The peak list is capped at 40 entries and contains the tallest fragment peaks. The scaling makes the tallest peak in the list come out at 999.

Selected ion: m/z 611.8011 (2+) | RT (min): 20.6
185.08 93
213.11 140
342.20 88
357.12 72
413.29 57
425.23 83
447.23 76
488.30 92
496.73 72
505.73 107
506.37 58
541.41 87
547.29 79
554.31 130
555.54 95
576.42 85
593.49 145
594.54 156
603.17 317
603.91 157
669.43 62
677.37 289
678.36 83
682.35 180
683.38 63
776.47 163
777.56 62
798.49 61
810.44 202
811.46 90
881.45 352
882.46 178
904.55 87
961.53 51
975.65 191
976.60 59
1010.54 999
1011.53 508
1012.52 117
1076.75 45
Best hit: LVEAQQEYDK [0.99]
Explained intensity: 65% | Bond coverage: 7 of 9 | Observed mass: 1221.588 Da
Assignments: 1010.54 y8; 1011.53 y8 iso1; 881.45 y7; 603.17 parent-H2O++; 810.44 y6; 682.35 y5; 882.46 y7 iso1; 213.11 b2; 554.31 y4; 505.73 y8++; 185.08 a2; 811.46 y6 iso1; 342.20 b3; 541.41 b5; 425.23 y3; 496.73 y8-H2O++; 683.38 y5 iso1; 669.43 b6; 798.49 b7; 413.29 b4; 961.53 b8

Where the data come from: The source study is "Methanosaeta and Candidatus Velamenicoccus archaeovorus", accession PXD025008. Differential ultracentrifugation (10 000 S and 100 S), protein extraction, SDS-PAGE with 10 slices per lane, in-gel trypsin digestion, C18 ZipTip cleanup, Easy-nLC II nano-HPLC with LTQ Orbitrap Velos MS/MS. Digestion was done with trypsin. The measurements used LTQ Orbitrap Velos as the mass spectrometer and CID for fragmentation. Fragment m/z values are accurate only to about 0.5.